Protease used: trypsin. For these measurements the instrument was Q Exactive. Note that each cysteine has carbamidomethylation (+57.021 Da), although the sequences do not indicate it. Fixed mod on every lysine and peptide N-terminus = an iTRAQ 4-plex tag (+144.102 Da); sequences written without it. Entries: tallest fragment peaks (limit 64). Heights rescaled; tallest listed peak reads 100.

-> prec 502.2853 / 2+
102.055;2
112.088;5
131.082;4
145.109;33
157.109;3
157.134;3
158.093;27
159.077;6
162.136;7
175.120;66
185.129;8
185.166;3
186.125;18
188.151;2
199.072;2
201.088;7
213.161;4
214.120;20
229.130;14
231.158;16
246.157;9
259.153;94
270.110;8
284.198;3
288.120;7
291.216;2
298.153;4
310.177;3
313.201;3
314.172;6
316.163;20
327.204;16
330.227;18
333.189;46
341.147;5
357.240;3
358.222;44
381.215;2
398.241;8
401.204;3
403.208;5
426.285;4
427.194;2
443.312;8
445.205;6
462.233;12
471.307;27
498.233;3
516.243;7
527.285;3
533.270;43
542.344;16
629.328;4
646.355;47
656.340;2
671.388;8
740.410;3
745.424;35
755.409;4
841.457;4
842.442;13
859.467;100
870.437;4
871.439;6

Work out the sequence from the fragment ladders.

Converting the precursor at m/z 502.2853 (2+) to neutral mass gives 1002.556 Da.

With water plus a proton (19.018) as the starting point, the y ladder from the C-terminus reads:
y1 175.120: +156.102 = R
y2 246.157: +71.037 = A
y3 333.189: +87.032 = S
y4 462.233: +129.044 = E
y5 533.270: +71.037 = A
y6 646.355: +113.085 = L/I
y7 745.424: +99.069 = V
End of the y ladder to MH+: 258.14 = N with the terminal +144.10

With a proton (1.007) as the starting point, the b ladder from the N-terminus reads:
b1 259.153: +258.146 = N with the terminal +144.10
b2 358.222: +99.069 = V
b3 471.307: +113.085 = L/I
b4 542.344: +71.037 = A
b5 671.388: +129.044 = E
Mass difference, last b ion to MH+ minus H2O: 314.16 = an unread stretch

NVLAESAR matches; calculated mass 1002.558 Da. The masses do not tell L from I, so that choice is not read from the ladders.

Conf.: 0.99
Assigned peaks: 102.055 E immonium; 112.088 R-NH3 immonium; 131.082 int. SA-CO; 145.109 whole tag; 157.109 y1-H2O; 157.134 int. LA-CO; 158.093 y1-NH3; 159.077 int. SA; 175.120 y1; 185.129 int. LA; 185.166 int. VL-CO; 201.088 int. AE; 213.161 int. VL; 229.130 y2-NH3; 231.158 a1; 246.157 y2; 259.153 b1; 270.110 int. AES-H2O; 284.198 int. VLA; 288.120 int. AES; 314.172 int. LAE; 316.163 y3-NH3; 330.227 a2; 333.189 y3; 358.222 b2; 401.204 int. LAES; 443.312 a3; 445.205 y4-NH3; 462.233 y4; 471.307 b3; 516.243 y5-NH3; 533.270 y5; 542.344 b4; 629.328 y6-NH3; 646.355 y6; 671.388 b5; 740.410 b6-H2O; 745.424 y7